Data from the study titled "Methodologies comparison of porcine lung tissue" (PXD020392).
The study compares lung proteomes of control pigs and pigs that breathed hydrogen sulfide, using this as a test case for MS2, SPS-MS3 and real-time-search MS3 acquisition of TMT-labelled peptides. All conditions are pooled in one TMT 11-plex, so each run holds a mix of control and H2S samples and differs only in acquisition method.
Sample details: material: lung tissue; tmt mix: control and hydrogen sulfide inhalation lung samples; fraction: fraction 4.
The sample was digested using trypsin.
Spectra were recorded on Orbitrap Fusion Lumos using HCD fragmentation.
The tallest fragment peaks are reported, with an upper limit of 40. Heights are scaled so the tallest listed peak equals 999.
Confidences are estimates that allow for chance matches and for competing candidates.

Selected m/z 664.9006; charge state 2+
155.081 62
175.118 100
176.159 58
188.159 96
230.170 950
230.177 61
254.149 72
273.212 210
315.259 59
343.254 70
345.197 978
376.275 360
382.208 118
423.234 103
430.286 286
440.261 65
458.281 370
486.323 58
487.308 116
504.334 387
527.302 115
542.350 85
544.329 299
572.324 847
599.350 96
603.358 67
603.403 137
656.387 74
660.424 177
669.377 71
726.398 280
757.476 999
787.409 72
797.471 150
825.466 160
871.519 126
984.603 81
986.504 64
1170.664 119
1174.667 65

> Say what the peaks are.
155.081 int(PG), 230.170 whole tag, 254.149 int(PGV), 345.197 b1, 376.275 y1, 382.208 int(LNPG), 430.286 a2, 458.281 b2, 486.323 y2-H2O, 487.308 y2-NH3, 504.334 y2, 544.329 a3, 572.324 b3, 603.403 y3, 656.387 precursor-NH3^2+, 660.424 y4, 669.377 b4, 726.398 b5, 757.476 y5, 797.471 a6, 825.466 b6, 871.519 y6, 984.603 y7

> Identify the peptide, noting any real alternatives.
[+229.1629]-DLNPGVQK[+229.1629] [99%]

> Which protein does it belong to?
LIM and cysteine-rich domains protein 1 (LMCD1, Q5PXT2), residues 7 to 14.

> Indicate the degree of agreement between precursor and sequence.
The m/z should be 664.9005 in theory, so the error is +0.1 ppm.

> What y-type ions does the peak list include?
y1, y2, y3, y4, y5, y6 and y7.

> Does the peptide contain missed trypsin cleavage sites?
It has none.